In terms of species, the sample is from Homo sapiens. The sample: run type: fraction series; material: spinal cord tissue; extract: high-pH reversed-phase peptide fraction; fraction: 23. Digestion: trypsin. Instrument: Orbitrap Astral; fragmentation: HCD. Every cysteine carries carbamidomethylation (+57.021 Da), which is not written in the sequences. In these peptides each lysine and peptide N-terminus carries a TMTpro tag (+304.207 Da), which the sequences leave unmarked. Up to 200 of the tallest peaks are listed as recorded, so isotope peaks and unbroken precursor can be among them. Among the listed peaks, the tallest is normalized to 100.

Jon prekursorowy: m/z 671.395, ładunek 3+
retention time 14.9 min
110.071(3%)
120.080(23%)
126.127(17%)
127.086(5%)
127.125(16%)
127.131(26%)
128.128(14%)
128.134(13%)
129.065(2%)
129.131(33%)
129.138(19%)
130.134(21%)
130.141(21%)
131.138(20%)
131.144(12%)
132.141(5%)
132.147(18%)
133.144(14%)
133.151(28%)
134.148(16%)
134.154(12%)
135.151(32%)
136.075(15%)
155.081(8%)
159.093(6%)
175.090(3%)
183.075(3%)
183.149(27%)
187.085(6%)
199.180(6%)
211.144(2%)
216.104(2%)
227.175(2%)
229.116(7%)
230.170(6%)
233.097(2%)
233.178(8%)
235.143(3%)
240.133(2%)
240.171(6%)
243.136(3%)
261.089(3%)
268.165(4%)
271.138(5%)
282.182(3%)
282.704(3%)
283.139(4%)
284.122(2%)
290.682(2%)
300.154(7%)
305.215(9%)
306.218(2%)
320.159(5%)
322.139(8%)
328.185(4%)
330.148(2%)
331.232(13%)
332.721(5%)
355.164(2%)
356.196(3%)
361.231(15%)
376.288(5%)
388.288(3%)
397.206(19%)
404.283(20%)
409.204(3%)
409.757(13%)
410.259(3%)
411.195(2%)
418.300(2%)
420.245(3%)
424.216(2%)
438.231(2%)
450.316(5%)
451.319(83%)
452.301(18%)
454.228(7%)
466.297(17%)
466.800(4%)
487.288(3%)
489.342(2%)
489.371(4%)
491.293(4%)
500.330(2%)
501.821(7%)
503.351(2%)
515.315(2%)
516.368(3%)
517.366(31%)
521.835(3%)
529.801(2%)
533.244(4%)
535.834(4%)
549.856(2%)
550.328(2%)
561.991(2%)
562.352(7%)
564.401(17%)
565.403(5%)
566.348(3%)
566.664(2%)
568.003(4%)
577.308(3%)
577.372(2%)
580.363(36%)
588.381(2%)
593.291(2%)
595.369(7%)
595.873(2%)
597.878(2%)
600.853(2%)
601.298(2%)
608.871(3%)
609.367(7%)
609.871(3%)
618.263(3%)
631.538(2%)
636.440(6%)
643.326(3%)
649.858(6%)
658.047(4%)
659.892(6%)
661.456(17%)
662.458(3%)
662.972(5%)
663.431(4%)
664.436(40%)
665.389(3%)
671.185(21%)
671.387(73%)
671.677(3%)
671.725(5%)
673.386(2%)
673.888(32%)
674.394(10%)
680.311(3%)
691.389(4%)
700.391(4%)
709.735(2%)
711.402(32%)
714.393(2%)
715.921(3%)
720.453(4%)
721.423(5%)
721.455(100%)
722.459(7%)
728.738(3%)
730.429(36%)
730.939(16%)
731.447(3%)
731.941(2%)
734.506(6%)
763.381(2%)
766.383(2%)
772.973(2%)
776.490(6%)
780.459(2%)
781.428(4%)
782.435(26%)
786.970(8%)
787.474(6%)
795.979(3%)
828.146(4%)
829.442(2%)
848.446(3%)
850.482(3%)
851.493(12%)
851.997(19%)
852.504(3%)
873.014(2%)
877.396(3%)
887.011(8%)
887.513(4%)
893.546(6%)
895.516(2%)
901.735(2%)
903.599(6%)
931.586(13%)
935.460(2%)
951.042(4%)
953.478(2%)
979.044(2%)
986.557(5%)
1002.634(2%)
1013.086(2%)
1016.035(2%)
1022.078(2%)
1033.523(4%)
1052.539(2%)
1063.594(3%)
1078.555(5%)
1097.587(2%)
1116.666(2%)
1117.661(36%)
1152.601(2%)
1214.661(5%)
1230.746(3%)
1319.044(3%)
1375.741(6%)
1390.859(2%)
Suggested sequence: VLFGPIADIAMEK (99%)
Modifications: only the fixed ones; Formula: C81[13C]14H156N16[15N]4O24S; Backbone bonds with an ion: 11 of 12; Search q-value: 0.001; From protein: Tight junction protein 2 (TJP2, Q9UDY2); Residues: 734-746; Residues the ladder does not order: P5-I6
Labelled peaks:
y_1 +K 451.319
y_2 +E 580.363
y_2^2+ 290.682
y_3 +M 711.402
y_4 +A 782.435
y_5 +I 895.516
b_1 +V 404.283
b_2 +L 517.366
b_3 +F 664.436
b_4 +G 721.455
b_6 +PI 931.586
b_7 +A 1002.634
b_8 +D 1117.661
b_9 +I 1230.746
y_2-H2O 562.352
a_1 376.288
a_2 489.371
a_3 636.440
a_6 903.599
precursor-H2O^3+ 665.389
internal GP-CO 127.086
internal GP 155.081
internal PI-CO 183.149
internal PI 211.144
internal DI 229.116
internal ME-CO 233.097
internal ME 261.089
internal GPI 268.165
internal PIA 282.182
internal IAD 300.154
internal PIAD 397.206
Imm-F 120.080
cleaved tag 305.215
tag reporter 126.127
tag reporter 127.125
tag reporter 127.131
tag reporter 128.128
tag reporter 128.134
tag reporter 129.131
tag reporter 129.138
tag reporter 130.134
tag reporter 130.141
tag reporter 131.138
tag reporter 131.144
tag reporter 132.141
tag reporter 132.147
tag reporter 133.144
tag reporter 133.151
tag reporter 134.148
tag reporter 134.154
tag reporter 135.151
cleaved tag iso1 306.218
b_4 iso1 722.459